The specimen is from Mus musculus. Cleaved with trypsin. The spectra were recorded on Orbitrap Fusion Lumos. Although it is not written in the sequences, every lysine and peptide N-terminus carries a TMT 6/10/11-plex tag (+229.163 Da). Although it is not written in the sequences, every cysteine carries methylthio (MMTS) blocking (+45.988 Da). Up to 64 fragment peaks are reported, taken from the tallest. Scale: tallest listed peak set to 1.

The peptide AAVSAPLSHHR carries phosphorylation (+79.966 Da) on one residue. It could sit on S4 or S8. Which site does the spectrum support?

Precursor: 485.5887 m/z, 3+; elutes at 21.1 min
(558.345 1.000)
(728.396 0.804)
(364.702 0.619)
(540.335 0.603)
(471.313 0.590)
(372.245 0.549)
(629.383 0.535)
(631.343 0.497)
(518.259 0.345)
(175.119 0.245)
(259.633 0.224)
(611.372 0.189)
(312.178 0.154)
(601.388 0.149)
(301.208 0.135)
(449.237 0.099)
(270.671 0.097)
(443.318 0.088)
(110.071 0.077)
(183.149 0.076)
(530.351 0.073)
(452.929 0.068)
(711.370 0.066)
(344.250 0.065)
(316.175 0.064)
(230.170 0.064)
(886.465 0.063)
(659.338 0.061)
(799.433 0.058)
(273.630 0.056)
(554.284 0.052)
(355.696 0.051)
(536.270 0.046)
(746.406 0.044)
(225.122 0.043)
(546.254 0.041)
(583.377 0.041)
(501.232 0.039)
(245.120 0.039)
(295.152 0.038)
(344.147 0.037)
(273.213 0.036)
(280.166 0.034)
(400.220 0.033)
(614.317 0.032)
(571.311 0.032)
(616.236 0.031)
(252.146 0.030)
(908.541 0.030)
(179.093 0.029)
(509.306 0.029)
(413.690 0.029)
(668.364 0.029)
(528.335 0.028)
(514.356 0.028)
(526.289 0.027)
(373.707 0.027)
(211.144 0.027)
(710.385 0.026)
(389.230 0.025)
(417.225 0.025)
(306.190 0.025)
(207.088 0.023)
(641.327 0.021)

Assigned site S8: AAVSAPLS(+79.97)HHR. Putting the modification on S8 matches b4+ at 558.345, y4+ at 616.236 and b5+ at 629.383; putting it on S4 does not.

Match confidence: 99%
Identified fragments: 110.071 = imm. H, 175.119 = y1+, 183.149 = internal PL-CO, 211.144 = internal PL, 225.122 = y3++, 230.170 = tag ion, 259.633 = y4-H3PO4++, 273.213 = a1+, 295.152 = y2-NH3+, 301.208 = b1+, 312.178 = y2+, 316.175 = y5-H3PO4++, 344.250 = a2+, 364.702 = y6-H3PO4++, 372.245 = b2+, 400.220 = y7-H3PO4++, 413.690 = y6++, 443.318 = a3+, 449.237 = y3+, 452.929 = precursor-H3PO4+++, 471.313 = b3+, 518.259 = y4-H3PO4+, 530.351 = a4+, 540.335 = b4-H2O+, 558.345 = b4+, 601.388 = a5+, 611.372 = b5-H2O+, 616.236 = y4+, 629.383 = b5+, 631.343 = y5-H3PO4+, 728.396 = y6-H3PO4+, 799.433 = y7-H3PO4+, 886.465 = y8-H3PO4+, 908.541 = b8-H3PO4+